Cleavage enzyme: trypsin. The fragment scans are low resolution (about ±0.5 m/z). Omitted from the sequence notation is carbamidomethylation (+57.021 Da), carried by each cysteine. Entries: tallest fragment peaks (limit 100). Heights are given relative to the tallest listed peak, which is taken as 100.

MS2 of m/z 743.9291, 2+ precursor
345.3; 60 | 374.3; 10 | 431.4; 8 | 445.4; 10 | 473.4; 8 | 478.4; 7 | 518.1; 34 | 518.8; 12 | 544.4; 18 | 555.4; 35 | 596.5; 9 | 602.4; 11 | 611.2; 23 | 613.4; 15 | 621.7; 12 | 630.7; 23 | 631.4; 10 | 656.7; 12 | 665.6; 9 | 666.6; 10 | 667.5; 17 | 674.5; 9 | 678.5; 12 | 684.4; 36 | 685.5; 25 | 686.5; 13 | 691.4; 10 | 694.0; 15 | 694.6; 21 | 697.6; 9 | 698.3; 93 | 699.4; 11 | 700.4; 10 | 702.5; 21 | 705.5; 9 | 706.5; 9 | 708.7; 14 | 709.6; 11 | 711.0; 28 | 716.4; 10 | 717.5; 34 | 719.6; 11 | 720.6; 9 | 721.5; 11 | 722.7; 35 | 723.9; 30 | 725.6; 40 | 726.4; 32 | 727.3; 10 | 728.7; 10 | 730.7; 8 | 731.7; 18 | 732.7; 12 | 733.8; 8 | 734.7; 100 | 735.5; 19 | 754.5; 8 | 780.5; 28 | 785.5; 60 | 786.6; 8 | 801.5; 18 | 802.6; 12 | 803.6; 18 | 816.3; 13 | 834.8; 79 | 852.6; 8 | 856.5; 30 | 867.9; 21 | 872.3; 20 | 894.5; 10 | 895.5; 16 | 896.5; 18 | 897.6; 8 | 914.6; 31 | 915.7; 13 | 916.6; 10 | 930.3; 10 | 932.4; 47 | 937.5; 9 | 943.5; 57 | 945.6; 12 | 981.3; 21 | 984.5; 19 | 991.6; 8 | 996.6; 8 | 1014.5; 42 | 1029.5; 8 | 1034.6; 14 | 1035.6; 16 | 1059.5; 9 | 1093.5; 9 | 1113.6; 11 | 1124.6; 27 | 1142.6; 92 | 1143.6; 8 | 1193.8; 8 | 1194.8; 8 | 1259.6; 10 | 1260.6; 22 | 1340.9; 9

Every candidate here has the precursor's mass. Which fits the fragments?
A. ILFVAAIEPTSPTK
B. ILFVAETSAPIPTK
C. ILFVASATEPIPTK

C, sequence ILFVASATEPIPTK. b and y ions that find a matching peak: 13 for A, 14 for B and 20 for C.

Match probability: 99%
Peak assignments: {"y3": 345.3, "b3": 374.3, "a4": 445.4, "b4": 473.4, "b5": 544.4, "y5": 555.4, "b6-H2O": 613.4, "b6": 631.4, "y6": 684.4, "b7": 702.5, "precursor-H2O 2+": 734.7, "y7": 785.5, "y7 isotope": 786.6, "y8": 856.5, "b9": 932.4, "y9": 943.5, "y10-H2O": 996.6, "y10": 1014.5, "b10": 1029.5, "y11": 1113.6, "b11-H2O": 1124.6, "b11": 1142.6, "b11 isotope": 1143.6, "y12": 1260.6}